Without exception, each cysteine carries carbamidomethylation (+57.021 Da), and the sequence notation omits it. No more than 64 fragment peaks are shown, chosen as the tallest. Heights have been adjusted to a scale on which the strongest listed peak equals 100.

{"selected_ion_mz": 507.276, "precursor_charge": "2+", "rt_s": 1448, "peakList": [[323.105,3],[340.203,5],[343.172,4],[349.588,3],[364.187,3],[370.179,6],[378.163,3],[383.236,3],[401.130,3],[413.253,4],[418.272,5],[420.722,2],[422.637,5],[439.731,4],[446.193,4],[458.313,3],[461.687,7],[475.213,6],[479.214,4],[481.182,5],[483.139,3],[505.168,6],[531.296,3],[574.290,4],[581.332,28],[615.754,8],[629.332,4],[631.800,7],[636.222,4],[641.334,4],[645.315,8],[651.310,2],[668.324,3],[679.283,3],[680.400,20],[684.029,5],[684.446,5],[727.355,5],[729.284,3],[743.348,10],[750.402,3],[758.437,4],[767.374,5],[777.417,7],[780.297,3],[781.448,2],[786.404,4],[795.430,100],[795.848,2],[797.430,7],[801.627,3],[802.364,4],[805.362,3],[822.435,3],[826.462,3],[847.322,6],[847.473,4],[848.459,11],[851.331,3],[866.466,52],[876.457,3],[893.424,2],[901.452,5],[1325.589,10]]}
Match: FADVYTLGK
P(correct): 90%
Runners-up: -
PTMs: none
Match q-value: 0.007
Order not shown by the fragments: T6-K9
Peak assignments:
- 364.19: int(VYT)
- 418.27: y4
- 479.21: int(DVYT)
- 581.33: y5
- 680.40: y6
- 777.42: y7-H2O
- 795.43: y7
- 848.46: y8-H2O
- 866.47: y8

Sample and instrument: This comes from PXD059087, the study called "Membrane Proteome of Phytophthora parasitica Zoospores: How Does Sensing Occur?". The sample is from Phytophthora nicotianae. Experimental condition: material: zoospore flagella membrane fraction; time: zoospore stage; medium: V8 liquid medium, then 2% water agar for 7 days, zoospores released in water; extract: membrane-enriched (Mem-PER), SDS-PAGE gel band in-gel tryptic digest. Proteins were cut into peptides with trypsin. The data come from timsTOF Pro.